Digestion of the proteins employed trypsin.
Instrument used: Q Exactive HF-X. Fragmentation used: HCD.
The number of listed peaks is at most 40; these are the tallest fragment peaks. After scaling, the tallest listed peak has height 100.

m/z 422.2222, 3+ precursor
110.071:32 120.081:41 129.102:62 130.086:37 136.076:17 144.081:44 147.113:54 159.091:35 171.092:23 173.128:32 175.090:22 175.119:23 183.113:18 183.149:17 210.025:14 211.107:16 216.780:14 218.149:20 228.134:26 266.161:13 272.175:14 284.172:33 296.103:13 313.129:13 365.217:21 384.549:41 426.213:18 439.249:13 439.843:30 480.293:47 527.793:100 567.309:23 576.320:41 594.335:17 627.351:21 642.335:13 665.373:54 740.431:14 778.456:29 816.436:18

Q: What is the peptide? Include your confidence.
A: MAANHIYVFAK
Estimated probability: 99%

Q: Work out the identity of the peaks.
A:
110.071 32 Imm-H
120.081 41 Imm-F
129.102 62 y1-H2O
130.086 37 y1-NH3
136.076 17 Imm-Y
144.081 44 unassigned
147.113 54 y1
159.091 35 unassigned
171.092 23 unassigned
173.128 32 unassigned
175.090 22 a2
175.119 23 unassigned
183.113 18 y3 2+
183.149 17 unassigned
210.025 14 unassigned
211.107 16 unassigned
216.780 14 unassigned
218.149 20 y2
228.134 26 unassigned
266.161 13 unassigned
272.175 14 unassigned
284.172 33 unassigned
296.103 13 unassigned
313.129 13 unassigned
365.217 21 y3
384.549 41 unassigned
426.213 18 unassigned
439.249 13 y7 2+
439.843 30 unassigned
480.293 47 unassigned
527.793 100 unassigned
567.309 23 y10 2+
576.320 41 unassigned
594.335 17 unassigned
627.351 21 y5
642.335 13 unassigned
665.373 54 unassigned
740.431 14 y6
778.456 29 unassigned
816.436 18 unassigned

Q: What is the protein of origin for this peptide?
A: DNA-directed RNA polymerase subunit beta (A0A0F7SIJ8), residues 234 to 244.